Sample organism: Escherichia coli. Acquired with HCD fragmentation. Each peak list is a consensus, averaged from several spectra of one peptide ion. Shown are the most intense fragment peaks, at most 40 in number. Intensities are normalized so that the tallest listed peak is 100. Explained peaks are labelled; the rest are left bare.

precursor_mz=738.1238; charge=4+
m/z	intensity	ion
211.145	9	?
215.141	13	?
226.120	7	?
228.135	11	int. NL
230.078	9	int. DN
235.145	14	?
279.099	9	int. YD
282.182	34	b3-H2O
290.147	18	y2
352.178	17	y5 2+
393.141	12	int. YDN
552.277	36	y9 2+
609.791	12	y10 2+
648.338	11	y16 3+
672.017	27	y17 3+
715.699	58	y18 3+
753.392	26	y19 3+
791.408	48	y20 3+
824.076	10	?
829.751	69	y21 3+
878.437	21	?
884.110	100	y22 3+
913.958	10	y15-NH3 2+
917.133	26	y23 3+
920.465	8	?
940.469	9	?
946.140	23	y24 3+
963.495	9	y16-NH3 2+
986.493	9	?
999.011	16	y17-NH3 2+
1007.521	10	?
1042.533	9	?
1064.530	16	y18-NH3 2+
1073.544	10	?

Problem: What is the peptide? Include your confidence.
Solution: LSVYDNLMAVLQIRDDLSAEQREDR
Confidence in the match: 0.99
Next best: none in contention

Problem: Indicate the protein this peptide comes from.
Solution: Lipopolysaccharide export system ATP-binding protein LptB (lptB, P0A9V1), residues 93 to 117.

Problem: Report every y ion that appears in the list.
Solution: y2, y5, y9, y10, y16, y17, y18, y19, y20, y21, y22, y23 and y24.